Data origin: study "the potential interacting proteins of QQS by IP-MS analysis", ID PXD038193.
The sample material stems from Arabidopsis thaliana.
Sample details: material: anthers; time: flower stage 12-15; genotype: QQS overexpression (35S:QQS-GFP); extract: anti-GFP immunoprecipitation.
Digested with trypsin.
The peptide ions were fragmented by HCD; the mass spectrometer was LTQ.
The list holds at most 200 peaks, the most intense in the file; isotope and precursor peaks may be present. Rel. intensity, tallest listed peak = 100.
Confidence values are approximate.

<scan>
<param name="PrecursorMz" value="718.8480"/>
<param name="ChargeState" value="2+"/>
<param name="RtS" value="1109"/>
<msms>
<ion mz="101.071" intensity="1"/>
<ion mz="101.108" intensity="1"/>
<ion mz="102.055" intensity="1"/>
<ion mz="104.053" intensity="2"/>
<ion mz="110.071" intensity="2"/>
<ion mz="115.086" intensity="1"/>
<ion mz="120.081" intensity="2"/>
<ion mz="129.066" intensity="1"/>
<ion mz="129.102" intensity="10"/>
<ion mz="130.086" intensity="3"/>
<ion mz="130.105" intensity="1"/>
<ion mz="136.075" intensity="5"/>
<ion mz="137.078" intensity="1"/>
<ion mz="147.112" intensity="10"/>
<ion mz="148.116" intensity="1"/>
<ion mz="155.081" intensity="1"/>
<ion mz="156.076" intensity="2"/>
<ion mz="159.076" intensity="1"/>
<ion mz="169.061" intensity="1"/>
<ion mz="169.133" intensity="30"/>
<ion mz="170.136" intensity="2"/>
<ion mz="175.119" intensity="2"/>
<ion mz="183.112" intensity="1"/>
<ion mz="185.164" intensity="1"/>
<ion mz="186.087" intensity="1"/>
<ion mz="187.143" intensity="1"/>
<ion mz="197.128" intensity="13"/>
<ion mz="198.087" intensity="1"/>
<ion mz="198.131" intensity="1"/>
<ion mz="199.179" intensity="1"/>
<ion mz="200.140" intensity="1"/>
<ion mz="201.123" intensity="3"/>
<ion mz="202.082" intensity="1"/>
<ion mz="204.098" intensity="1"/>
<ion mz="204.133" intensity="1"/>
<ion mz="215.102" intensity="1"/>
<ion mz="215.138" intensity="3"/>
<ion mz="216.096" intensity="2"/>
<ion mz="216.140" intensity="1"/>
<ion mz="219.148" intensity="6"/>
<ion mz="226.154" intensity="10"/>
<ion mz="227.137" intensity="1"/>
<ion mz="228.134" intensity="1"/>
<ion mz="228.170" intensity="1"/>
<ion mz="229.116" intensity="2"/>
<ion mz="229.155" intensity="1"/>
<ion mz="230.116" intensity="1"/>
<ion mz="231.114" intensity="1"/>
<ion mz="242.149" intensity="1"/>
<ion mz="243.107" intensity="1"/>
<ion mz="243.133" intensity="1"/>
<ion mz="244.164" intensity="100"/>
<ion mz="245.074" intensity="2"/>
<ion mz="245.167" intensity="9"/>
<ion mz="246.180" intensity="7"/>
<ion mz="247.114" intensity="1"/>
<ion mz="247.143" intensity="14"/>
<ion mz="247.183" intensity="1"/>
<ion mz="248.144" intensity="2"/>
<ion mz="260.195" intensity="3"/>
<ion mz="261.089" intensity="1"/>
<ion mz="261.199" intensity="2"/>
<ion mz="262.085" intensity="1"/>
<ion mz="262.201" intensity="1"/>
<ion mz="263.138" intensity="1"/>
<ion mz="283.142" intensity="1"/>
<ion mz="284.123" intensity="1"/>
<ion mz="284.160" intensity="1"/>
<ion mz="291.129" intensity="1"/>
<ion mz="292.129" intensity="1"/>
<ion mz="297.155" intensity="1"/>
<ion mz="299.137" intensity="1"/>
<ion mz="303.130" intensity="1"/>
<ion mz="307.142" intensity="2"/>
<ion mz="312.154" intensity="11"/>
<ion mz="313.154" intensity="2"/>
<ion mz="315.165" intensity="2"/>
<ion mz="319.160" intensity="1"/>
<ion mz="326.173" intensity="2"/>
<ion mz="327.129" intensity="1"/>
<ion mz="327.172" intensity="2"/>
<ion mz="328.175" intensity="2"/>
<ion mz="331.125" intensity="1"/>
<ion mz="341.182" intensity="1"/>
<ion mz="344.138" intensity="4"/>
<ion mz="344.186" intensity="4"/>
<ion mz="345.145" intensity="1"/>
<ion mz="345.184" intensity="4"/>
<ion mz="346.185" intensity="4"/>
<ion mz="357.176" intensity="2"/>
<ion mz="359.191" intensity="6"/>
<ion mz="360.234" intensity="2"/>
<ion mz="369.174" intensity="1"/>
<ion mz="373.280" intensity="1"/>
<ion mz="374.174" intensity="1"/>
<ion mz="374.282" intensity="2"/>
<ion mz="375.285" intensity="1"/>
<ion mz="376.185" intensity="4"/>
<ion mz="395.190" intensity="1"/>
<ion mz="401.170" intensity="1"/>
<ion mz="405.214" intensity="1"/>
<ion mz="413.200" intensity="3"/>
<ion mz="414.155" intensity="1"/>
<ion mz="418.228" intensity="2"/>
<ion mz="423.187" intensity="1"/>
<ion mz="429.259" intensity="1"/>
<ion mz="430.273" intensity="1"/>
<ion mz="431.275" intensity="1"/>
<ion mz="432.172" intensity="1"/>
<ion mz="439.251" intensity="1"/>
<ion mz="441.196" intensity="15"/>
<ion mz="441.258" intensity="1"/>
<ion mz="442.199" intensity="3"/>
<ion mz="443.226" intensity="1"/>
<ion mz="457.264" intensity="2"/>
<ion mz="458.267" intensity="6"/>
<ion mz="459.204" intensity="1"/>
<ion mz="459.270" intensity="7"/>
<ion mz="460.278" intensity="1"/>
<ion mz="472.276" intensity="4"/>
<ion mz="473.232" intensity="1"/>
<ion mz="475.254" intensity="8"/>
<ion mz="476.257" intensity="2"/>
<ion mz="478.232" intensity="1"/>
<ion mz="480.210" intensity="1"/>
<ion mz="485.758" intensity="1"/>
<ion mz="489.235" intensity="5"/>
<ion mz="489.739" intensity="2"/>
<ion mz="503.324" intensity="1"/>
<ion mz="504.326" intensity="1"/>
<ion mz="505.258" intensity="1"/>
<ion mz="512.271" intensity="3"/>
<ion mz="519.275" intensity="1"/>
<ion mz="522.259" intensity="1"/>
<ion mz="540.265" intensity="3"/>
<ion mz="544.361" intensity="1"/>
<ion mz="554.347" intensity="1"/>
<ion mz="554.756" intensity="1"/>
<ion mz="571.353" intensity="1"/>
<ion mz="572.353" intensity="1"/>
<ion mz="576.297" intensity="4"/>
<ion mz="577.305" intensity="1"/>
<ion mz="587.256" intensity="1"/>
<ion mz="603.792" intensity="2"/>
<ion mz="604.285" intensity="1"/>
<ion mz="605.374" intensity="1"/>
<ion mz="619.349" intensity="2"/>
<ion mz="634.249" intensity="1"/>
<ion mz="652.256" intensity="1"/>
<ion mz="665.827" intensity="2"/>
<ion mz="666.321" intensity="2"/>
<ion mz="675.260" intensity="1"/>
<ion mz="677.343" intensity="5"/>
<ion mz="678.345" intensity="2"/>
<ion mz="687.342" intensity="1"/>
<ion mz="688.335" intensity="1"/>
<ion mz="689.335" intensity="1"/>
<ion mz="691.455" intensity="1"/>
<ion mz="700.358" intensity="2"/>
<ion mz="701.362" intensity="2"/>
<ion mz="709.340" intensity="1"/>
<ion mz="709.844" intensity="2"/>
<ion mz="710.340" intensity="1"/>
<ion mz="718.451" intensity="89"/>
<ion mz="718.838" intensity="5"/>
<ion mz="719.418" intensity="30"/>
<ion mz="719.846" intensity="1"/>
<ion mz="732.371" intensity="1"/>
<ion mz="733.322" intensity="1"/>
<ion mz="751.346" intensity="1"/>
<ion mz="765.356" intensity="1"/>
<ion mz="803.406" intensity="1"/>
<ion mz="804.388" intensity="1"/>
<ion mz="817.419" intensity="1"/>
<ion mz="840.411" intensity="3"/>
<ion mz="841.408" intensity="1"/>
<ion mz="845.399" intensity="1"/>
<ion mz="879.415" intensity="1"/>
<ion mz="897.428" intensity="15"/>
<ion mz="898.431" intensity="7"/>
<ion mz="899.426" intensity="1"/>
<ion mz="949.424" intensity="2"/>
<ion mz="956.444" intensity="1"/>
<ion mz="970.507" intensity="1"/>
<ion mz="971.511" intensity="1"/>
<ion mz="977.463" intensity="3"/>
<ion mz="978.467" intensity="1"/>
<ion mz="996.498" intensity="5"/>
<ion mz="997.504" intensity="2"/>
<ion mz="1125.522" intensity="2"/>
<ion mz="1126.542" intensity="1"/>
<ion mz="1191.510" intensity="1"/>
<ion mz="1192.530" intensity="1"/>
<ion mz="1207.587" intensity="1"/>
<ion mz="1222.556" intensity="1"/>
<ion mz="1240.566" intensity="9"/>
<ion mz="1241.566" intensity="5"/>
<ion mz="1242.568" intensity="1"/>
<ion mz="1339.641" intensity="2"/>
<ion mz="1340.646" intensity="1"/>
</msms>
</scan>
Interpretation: PVDEVGYTGTGDVK
Estimated probability: 99%
Modified residues: none
Formula: C62H97N15O24
Monoisotopic mass: 1435.6831 Da
Share of listed intensity explained: 30%
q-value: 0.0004
Marked peaks: 169.133 a2; 897.428 y9; 441.196 b4; 197.128 b2; 312.154 b3; 129.102 y1-H2O; 147.112 y1; 1240.566 y12; 246.180 y2; 898.431 y9+i; 1241.566 y12+i; 677.343 y7; 136.075 imm(Y); 996.498 y10; 576.297 y6; 130.086 y1-NH3; 540.265 b5; 413.200 a4; 442.199 b4+i; 512.271 a5; 840.411 y8; 418.228 y4; 997.504 y10+i; 709.844 p-H2O^2; 170.136 a2+i; 1339.641 y13; 216.096 GTG internal; 678.345 y7+i; 1242.568 y12+2i; 198.131 b2+i; 519.275 y5; 710.340 p-H2O^2+i; 841.408 y8+i; 879.415 y9-H2O; 1222.556 y12-H2O; 1340.646 y13+i; 148.116 y1+i; 101.108 imm(K); 228.170 y2-H2O; 554.756 y11-NH3^2; 137.078 imm(Y)+i; 423.187 b4-H2O; 229.155 y2-NH3; 130.105 y1-H2O+i; 198.087 GTG-H2O internal; 1191.510 b12; 577.305 y6+i; 102.055 imm(E); 522.259 b5-H2O; 331.125 GTGD internal; 247.183 y2+i; 284.160 a3